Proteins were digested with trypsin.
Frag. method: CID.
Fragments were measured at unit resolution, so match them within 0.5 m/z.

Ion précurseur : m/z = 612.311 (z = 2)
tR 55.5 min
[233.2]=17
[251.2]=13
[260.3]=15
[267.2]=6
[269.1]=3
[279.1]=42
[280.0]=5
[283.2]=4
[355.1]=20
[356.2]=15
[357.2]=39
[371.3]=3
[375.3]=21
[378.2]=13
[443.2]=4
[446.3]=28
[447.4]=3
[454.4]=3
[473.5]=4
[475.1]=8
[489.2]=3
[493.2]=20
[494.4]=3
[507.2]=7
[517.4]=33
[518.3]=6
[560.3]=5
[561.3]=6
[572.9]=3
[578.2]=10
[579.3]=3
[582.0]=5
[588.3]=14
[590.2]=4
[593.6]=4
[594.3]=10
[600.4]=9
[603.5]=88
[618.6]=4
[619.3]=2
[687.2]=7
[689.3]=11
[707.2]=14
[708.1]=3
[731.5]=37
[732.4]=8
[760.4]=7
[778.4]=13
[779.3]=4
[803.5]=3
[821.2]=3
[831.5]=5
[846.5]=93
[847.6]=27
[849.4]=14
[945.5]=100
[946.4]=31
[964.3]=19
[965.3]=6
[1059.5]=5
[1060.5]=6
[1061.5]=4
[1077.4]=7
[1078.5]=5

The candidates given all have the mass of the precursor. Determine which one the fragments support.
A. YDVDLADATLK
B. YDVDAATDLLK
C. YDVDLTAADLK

Answer: C, YDVDLTAADLK. In terms of matched b and y ions, the counts are 12 for A, 11 for B and 18 for C.

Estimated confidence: near certain
Marked peaks:
260.3	y_2 +LK
375.3	y_3 +D
446.3	y_4 +A
517.4	y_5 +A
731.5	y_7 +LT
846.5	y_8 +D
945.5	y_9 +V
473.5	y_9^2
279.1	b_2 +YD
378.2	b_3 +V
493.2	b_4 +D
707.2	b_6 +LT
778.4	b_7 +A
849.4	b_8 +A
964.3	b_9 +D
600.4	y_6-H2O
475.1	b_4-H2O
588.3	b_5-H2O
689.3	b_6-H2O
760.4	b_7-H2O
831.5	b_8-H2O
1059.5	b_10-H2O
251.2	a_2
603.5	p-H2O^2
447.4	y_4 iso1
494.4	b_4 iso1
518.3	y_5 iso1
708.1	b_6 iso1
732.4	y_7 iso1
779.3	b_7 iso1
847.6	y_8 iso1
946.4	y_9 iso1
965.3	b_9 iso1